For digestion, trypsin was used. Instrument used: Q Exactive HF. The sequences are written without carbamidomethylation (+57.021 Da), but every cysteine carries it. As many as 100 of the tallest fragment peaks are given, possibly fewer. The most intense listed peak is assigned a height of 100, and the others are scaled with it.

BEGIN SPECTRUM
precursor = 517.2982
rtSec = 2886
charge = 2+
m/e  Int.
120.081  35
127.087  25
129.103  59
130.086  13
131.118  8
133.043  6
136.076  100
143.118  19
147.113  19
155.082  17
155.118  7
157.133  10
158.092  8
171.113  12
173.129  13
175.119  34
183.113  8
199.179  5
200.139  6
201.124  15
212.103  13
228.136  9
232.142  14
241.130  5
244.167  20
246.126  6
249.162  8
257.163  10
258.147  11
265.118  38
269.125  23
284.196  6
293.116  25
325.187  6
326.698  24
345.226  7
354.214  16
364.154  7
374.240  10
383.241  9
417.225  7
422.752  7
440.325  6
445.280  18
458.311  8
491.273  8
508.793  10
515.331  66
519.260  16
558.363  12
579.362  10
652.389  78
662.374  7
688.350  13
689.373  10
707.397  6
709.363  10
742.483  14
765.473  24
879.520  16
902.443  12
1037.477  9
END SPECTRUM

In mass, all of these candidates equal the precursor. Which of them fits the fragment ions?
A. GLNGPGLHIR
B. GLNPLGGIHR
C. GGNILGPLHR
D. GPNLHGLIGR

D, namely GPNLHGLIGR. Ion types: b and y; matched: 2 for A, 4 for B, 1 for C and 13 for D.

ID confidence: 99%
Interpreted peaks: 652.39 is y6; 515.33 is y5; 175.12 is y1; 127.09 is a2; 765.47 is y7; 326.70 is y6++; 269.13 is b3; 155.08 is b2; 879.52 is y8; 232.14 is y2; 508.79 is p-NH3++; 689.37 is b7; 383.24 is y7++; 458.31 is y4; 158.09 is y1-NH3; 345.23 is y3; 325.19 is PNL internal; 284.20 is GLI internal; 241.13 is a3